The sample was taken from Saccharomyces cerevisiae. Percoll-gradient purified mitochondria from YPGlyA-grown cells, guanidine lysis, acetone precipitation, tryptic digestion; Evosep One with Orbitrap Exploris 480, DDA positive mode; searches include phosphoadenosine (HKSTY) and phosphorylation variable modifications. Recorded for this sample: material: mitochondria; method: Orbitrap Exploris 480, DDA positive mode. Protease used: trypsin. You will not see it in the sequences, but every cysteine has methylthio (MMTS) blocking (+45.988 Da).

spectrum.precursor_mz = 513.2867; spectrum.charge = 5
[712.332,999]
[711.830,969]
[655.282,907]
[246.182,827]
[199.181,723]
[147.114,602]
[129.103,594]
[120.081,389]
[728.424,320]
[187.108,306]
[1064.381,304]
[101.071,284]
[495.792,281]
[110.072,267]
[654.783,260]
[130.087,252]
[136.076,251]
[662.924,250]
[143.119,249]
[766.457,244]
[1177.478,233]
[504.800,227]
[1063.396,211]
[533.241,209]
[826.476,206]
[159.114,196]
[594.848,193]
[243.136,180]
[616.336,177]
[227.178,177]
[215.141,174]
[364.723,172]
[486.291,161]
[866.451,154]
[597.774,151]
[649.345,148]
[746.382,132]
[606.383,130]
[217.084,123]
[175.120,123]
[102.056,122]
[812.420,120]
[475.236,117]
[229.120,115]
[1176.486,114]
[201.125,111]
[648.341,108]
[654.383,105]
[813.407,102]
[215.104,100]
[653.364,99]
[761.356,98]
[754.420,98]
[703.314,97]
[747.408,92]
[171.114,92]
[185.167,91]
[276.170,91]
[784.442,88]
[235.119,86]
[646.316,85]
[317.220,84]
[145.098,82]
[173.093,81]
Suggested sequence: AVAHTVADTLQPGLPHKPLPSDLGK
Estimated confidence: fairly confident, 90%
Elemental formula: C115H188N32O34
Calculated monoisotopic mass: 2561.3966 Da
Mass error: +0.2 ppm
Matched intensity: 26%
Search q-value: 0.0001
From protein: Succinate dehydrogenase [ubiquinone] flavoprotein subunit, mitochondrial (SDH1, Q00711)
Position in protein: 459-483
Order taken from the database: A1-V2, A3-T9, L10-Q11, P12-L14, P15-K17, P18-L19, P20-D22, L23-G24
Labelled peaks: 101.071 imm. Q, 110.072 imm. H, 129.103 y1-H2O, 130.087 y1-NH3, 143.119 a2, 147.114 y1, 159.114 y3++, 171.114 b2, 187.108 y2-NH3, 317.220 y3, 594.848 y11++, 616.336 y6, 728.424 y14++, 826.476 y8, 866.451 b9